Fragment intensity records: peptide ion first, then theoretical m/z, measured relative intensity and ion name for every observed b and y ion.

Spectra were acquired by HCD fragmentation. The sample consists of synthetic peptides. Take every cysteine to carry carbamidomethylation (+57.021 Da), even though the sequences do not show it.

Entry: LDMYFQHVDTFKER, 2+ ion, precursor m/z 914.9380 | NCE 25
* m/z 175.119 intensidad 10 = y1
* m/z 229.118 intensidad 5 = b2
* m/z 360.159 intensidad 10 = b3
* m/z 432.257 intensidad 5 = y3
* m/z 653.831 intensidad 24 = y10(2+)
* m/z 680.373 intensidad 19 = y5
* m/z 735.362 intensidad 16 = y11(2+)
* m/z 795.400 intensidad 22 = y6
* m/z 798.349 intensidad 9 = b6
* m/z 800.882 intensidad 100 = y12(2+)
* m/z 894.468 intensidad 21 = y7
* m/z 935.408 intensidad 11 = b7
* m/z 1031.527 intensidad 38 = y8
* m/z 1034.476 intensidad 17 = b8
* m/z 1149.503 intensidad 13 = b9
* m/z 1159.585 intensidad 18 = y9
* m/z 1306.654 intensidad 13 = y10
* m/z 1654.757 intensidad 5 = b13

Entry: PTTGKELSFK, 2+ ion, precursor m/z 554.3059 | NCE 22
* m/z 147.113 intensidad 31 = y1
* m/z 199.108 intensidad 76 = b2
* m/z 294.181 intensidad 15 = y2
* m/z 300.155 intensidad 10 = b3
* m/z 357.177 intensidad 4 = b4
* m/z 381.213 intensidad 17 = y3
* m/z 455.256 intensidad 50 = y8(2+)
* m/z 481.253 intensidad 8 = b9(2+)
* m/z 485.272 intensidad 12 = b5
* m/z 494.297 intensidad 23 = y4
* m/z 505.779 intensidad 86 = y9(2+)
* m/z 614.314 intensidad 13 = b6
* m/z 623.340 intensidad 16 = y5
* m/z 727.398 intensidad 13 = b7
* m/z 751.435 intensidad 6 = y6
* m/z 808.456 intensidad 26 = y7
* m/z 814.430 intensidad 11 = b8
* m/z 909.504 intensidad 100 = y8
* m/z 961.499 intensidad 25 = b9
* m/z 1010.552 intensidad 28 = y9

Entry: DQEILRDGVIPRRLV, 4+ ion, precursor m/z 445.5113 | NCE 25
* m/z 118.086 intensidad 1 = y1
* m/z 231.170 intensidad 1 = y2
* m/z 244.093 intensidad 8 = b2
* m/z 320.716 intensidad 1 = y5(2+)
* m/z 373.135 intensidad 2 = b3
* m/z 377.258 intensidad 1 = y6(2+)
* m/z 394.247 intensidad 10 = y10(3+)
* m/z 431.942 intensidad 27 = y11(3+)
* m/z 455.303 intensidad 5 = y8(2+)
* m/z 469.637 intensidad 28 = y12(3+)
* m/z 486.219 intensidad 1 = b4
* m/z 512.651 intensidad 100 = y13(3+)
* m/z 512.817 intensidad 4 = y9(2+)
* m/z 555.337 intensidad 5 = y14(3+)

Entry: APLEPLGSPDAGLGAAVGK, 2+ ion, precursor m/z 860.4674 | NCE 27
* m/z 147.113 intensidad 10 = y1
* m/z 169.097 intensidad 19 = b2
* m/z 204.134 intensidad 20 = y2
* m/z 282.181 intensidad 17 = b3
* m/z 303.203 intensidad 8 = y3
* m/z 374.240 intensidad 11 = y4
* m/z 411.224 intensidad 84 = b4
* m/z 429.738 intensidad 21 = y10(2+)
* m/z 521.780 intensidad 9 = y12(2+)
* m/z 621.361 intensidad 13 = b6
* m/z 655.359 intensidad 77 = y15(2+)
* m/z 719.880 intensidad 9 = y16(2+)
* m/z 765.414 intensidad 12 = b8
* m/z 776.422 intensidad 9 = y17(2+)
* m/z 824.949 intensidad 18 = y18(2+)
* m/z 858.468 intensidad 54 = y10
* m/z 955.521 intensidad 42 = y11
* m/z 977.494 intensidad 7 = b10
* m/z 1042.553 intensidad 30 = y12
* m/z 1099.574 intensidad 20 = y13
* m/z 1105.552 intensidad 7 = b12
* m/z 1309.711 intensidad 100 = y15

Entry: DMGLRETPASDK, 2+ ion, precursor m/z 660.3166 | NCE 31
* m/z 147.113 intensidad 64 = y1
* m/z 262.140 intensidad 11 = y2
* m/z 349.172 intensidad 12 = y3
* m/z 602.803 intensidad 100 = y11(2+)
* m/z 618.309 intensidad 9 = y6
* m/z 803.372 intensidad 13 = b7
* m/z 971.461 intensidad 14 = b9
* m/z 1058.494 intensidad 10 = b10
* m/z 1173.521 intensidad 34 = b11

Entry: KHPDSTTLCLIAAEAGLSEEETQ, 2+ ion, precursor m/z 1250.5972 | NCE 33
* m/z 147.076 intensidad 72 = y1
* m/z 248.124 intensidad 100 = y2
* m/z 266.161 intensidad 41 = b2
* m/z 377.167 intensidad 12 = y3
* m/z 478.241 intensidad 16 = b4
* m/z 506.209 intensidad 14 = y4
* m/z 565.273 intensidad 4 = b5
* m/z 633.829 intensidad 32 = b11(2+)
* m/z 635.252 intensidad 9 = y5
* m/z 666.321 intensidad 19 = b6
* m/z 669.348 intensidad 39 = b12(2+)
* m/z 704.866 intensidad 33 = b13(2+)
* m/z 722.284 intensidad 16 = y6
* m/z 767.368 intensidad 15 = b7
* m/z 769.388 intensidad 36 = b14(2+)
* m/z 804.906 intensidad 20 = b15(2+)
* m/z 833.417 intensidad 40 = b16(2+)
* m/z 880.452 intensidad 42 = b8
* m/z 889.959 intensidad 15 = b17(2+)
* m/z 892.389 intensidad 12 = y8
* m/z 933.475 intensidad 6 = b18(2+)
* m/z 963.427 intensidad 12 = y9
* m/z 997.996 intensidad 6 = b19(2+)
* m/z 1040.483 intensidad 30 = b9
* m/z 1153.567 intensidad 64 = b10
* m/z 1266.651 intensidad 81 = b11
* m/z 1337.688 intensidad 36 = b12
* m/z 1408.725 intensidad 26 = b13
* m/z 1537.768 intensidad 10 = b14

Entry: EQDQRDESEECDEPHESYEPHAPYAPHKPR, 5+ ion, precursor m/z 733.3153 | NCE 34
* m/z 175.119 intensidad 6 = y1
* m/z 258.108 intensidad 3 = b2
* m/z 269.166 intensidad 7 = y4(2+)
* m/z 272.172 intensidad 18 = y2
* m/z 317.693 intensidad 16 = y5(2+)
* m/z 353.211 intensidad 7 = y6(2+)
* m/z 391.881 intensidad 10 = y10(3+)
* m/z 400.267 intensidad 13 = y3
* m/z 424.232 intensidad 27 = y11(3+)
* m/z 434.743 intensidad 2 = y7(2+)
* m/z 451.186 intensidad 3 = b7(2+)
* m/z 483.269 intensidad 51 = y8(2+)
* m/z 518.788 intensidad 30 = y9(2+)
* m/z 537.326 intensidad 13 = y4
* m/z 550.611 intensidad 3 = y14(3+)
* m/z 587.317 intensidad 8 = y10(2+)
* m/z 593.625 intensidad 3 = y15(3+)
* m/z 634.378 intensidad 42 = y5
* m/z 635.844 intensidad 25 = y11(2+)
* m/z 639.311 intensidad 9 = y16(3+)
* m/z 671.662 intensidad 18 = y17(3+)
* m/z 705.415 intensidad 16 = y6
* m/z 806.362 intensidad 11 = y20(3+)
* m/z 825.413 intensidad 6 = y14(2+)
* m/z 849.377 intensidad 3 = y21(3+)
* m/z 868.479 intensidad 11 = y7
* m/z 889.934 intensidad 9 = y15(2+)
* m/z 901.365 intensidad 5 = b7
* m/z 958.464 intensidad 5 = y16(2+)
* m/z 965.532 intensidad 100 = y8
* m/z 988.397 intensidad 3 = b8
* m/z 1006.990 intensidad 10 = y17(2+)
* m/z 1036.569 intensidad 17 = y9
* m/z 1117.439 intensidad 5 = b9
* m/z 1132.419 intensidad 3 = b18(2+)
* m/z 1196.941 intensidad 4 = b19(2+)
* m/z 1270.680 intensidad 4 = y11

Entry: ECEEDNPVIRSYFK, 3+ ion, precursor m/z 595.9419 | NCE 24
* m/z 147.113 intensidad 3 = y1
* m/z 290.081 intensidad 7 = b2
* m/z 294.181 intensidad 3 = y2
* m/z 350.692 intensidad 4 = y5(2+)
* m/z 456.769 intensidad 1 = y7(2+)
* m/z 505.295 intensidad 30 = y8(2+)
* m/z 562.317 intensidad 27 = y9(2+)
* m/z 619.830 intensidad 57 = y10(2+)
* m/z 684.351 intensidad 64 = y11(2+)
* m/z 700.378 intensidad 1 = y5
* m/z 748.873 intensidad 100 = y12(2+)
* m/z 813.462 intensidad 4 = y6
* m/z 828.888 intensidad 3 = y13(2+)
* m/z 1009.583 intensidad 3 = y8

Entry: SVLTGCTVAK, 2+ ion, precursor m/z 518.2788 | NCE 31
* m/z 147.113 intensidad 45 = y1
* m/z 187.108 intensidad 85 = b2
* m/z 218.150 intensidad 10 = y2
* m/z 300.192 intensidad 28 = b3
* m/z 317.218 intensidad 5 = y3
* m/z 318.163 intensidad 14 = y6(2+)
* m/z 368.687 intensidad 6 = y7(2+)
* m/z 425.229 intensidad 23 = y8(2+)
* m/z 578.297 intensidad 11 = y5
* m/z 635.318 intensidad 66 = y6
* m/z 719.339 intensidad 7 = b7
* m/z 736.366 intensidad 88 = y7
* m/z 849.450 intensidad 100 = y8

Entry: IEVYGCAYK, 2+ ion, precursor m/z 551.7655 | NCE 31
* m/z 147.113 intensidad 9 = y1
* m/z 243.134 intensidad 100 = b2
* m/z 310.176 intensidad 8 = y2
* m/z 342.202 intensidad 12 = b3
* m/z 381.168 intensidad 3 = y6(2+)
* m/z 381.213 intensidad 6 = y3
* m/z 430.702 intensidad 3 = y7(2+)
* m/z 541.244 intensidad 5 = y4
* m/z 598.265 intensidad 36 = y5
* m/z 761.329 intensidad 60 = y6
* m/z 860.397 intensidad 87 = y7
* m/z 989.440 intensidad 30 = y8

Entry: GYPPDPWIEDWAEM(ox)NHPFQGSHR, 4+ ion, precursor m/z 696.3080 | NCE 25
* m/z 175.119 intensidad 16 = y1
* m/z 221.092 intensidad 23 = b2
* m/z 312.178 intensidad 4 = y2
* m/z 318.145 intensidad 7 = b3
* m/z 414.709 intensidad 5 = y7(2+)
* m/z 456.231 intensidad 9 = y4
* m/z 476.214 intensidad 11 = y12(3+)
* m/z 538.241 intensidad 10 = y13(3+)
* m/z 540.260 intensidad 10 = y9(2+)
* m/z 584.290 intensidad 9 = y5
* m/z 613.778 intensidad 25 = y10(2+)
* m/z 678.299 intensidad 62 = y11(2+)
* m/z 713.818 intensidad 100 = y12(2+)
* m/z 751.669 intensidad 21 = y18(3+)
* m/z 806.857 intensidad 30 = y13(2+)
* m/z 813.357 intensidad 24 = b7
* m/z 822.362 intensidad 8 = y20(3+)
* m/z 828.411 intensidad 49 = y7
* m/z 854.713 intensidad 87 = y21(3+)
* m/z 864.371 intensidad 52 = y14(2+)
* m/z 928.892 intensidad 34 = y15(2+)

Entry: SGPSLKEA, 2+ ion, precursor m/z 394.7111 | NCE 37
* m/z 145.061 intensidad 45 = b2
* m/z 219.098 intensidad 4 = y2
* m/z 242.114 intensidad 17 = b3
* m/z 322.684 intensidad 36 = y6(2+)
* m/z 329.146 intensidad 2 = b4
* m/z 347.193 intensidad 100 = y3
* m/z 351.195 intensidad 1 = y7(2+)
* m/z 460.277 intensidad 17 = y4
* m/z 547.309 intensidad 51 = y5
* m/z 644.361 intensidad 5 = y6
* m/z 699.367 intensidad 1 = b7